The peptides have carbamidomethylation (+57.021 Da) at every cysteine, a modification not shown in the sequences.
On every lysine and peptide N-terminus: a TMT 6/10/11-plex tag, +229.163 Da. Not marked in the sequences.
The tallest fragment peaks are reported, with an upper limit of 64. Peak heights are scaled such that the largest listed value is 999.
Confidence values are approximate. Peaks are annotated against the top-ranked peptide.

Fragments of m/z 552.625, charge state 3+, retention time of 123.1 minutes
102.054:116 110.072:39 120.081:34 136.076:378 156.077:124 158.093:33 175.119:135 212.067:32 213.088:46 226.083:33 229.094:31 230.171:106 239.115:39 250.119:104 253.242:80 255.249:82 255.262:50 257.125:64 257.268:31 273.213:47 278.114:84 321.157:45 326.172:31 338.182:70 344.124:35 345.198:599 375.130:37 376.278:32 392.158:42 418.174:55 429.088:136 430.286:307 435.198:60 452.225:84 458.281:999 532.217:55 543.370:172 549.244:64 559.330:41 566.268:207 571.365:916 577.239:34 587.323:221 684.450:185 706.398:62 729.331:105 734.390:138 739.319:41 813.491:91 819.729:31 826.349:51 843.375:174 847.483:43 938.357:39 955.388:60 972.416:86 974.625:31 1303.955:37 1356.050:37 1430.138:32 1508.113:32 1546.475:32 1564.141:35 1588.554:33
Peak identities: y1 +R 175.119, y2 +Y 338.182, y3 +N 452.225, y4 +N 566.268, y5 +Y 729.331, y6 +N 843.375, y7 +E 972.416, b1 +D 345.198, b2 +L 458.281, b3 +L 571.365, b4 +L 684.450, b5 +E 813.491, y1-NH3 158.093, y2-NH3 321.157, y3-NH3 435.198, y4-NH3 549.244, y6-NH3 826.349, y7-NH3 955.388, a2 430.286, a3 543.370, int. NN 229.094, int. NY-CO 250.119, int. NY 278.114, int. NYN 392.158, immonium E 102.054, immonium Y 136.076, whole tag 230.171
Assignment: DLLLENYNNYR
Confidence in the match: very high, 99%
Alternatives: none found
Mods: only the fixed ones
Calculated monoisotopic mass: 1654.8518 Da
Backbone bonds with an ion: 10 of 10
Protein: Myosin-9 (A0A3Q2DV74)
Neutral mass: 1654.853 Da

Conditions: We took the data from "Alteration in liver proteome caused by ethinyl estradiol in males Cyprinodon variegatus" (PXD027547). organism=Cyprinodon variegatus. Recorded for this sample: run type: fraction series; material: liver; sex: male; TMT mix: 5 ethinyl estradiol 100 ng/L pools and 5 solvent control (DMSO) pools; time: 7 days exposure. Proteins were subjected to digestion with trypsin. The mass spectrometer was LTQ Orbitrap Elite.